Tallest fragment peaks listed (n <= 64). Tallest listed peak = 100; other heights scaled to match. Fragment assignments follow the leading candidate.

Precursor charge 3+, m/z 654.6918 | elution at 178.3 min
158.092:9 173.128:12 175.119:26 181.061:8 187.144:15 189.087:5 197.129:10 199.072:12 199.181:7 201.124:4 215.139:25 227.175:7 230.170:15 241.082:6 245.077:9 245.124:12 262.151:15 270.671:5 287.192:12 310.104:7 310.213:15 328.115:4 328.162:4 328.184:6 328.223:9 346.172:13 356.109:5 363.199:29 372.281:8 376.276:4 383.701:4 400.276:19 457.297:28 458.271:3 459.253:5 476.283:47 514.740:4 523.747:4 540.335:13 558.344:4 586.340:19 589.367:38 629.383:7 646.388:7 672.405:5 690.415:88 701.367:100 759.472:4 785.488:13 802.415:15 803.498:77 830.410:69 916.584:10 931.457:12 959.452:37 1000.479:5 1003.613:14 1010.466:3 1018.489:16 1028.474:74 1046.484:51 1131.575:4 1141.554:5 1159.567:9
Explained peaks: 158.09 = y(1)-NH3, 173.13 = SI-CO internal, 175.12 = y(1), 187.14 = LT-CO internal, 189.09 = TS internal, 197.13 = LT-H2O internal, 199.18 = IL-CO internal, 201.12 = SI internal, 215.14 = LT internal, 227.18 = IL internal, 230.17 = cleaved tag, 245.08 = T[+27.9949]D internal, 245.12 = y(2)-NH3, 262.15 = y(2), 287.19 = b(1), 310.21 = ILT-H2O internal, 328.22 = ILT internal, 346.17 = y(3)-NH3, 363.20 = y(3), 372.28 = a(2), 400.28 = b(2), 457.30 = b(3), 458.27 = y(4)-H2O, 459.25 = y(4)-NH3, 476.28 = y(4), 558.34 = a(4), 586.34 = b(4), 589.37 = y(5), 672.41 = y(6)-H2O, 690.42 = y(6), 701.37 = b(5), 785.49 = y(7)-H2O, 802.42 = a(6), 803.50 = y(7), 830.41 = b(6), 916.58 = y(8), 931.46 = a(7), 959.45 = b(7), 1003.61 = y(9), 1018.49 = a(8), 1028.47 = b(8)-H2O, 1046.48 = b(8), 1131.58 = a(9), 1141.55 = b(9)-H2O, 1159.57 = b(9)
Peptide call: [+229.1629]-GLGT[+27.9949]DEESILTLLTSR [85%]
PTMs: a TMT 6/10/11-plex tag on the N-terminus and formylation on T4; Elemental formula: C81[13C]4H145N20[15N]O31; Precursor mass error: +0.8 ppm; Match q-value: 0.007; From protein: Annexin A5 (ANXA5, P08758); Measured neutral mass: 1961.054 Da

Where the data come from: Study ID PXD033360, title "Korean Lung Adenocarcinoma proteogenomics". Organism of origin: Homo sapiens. For digestion, trypsin was used. Instrument used: Q Exactive. Fragmentation used: HCD.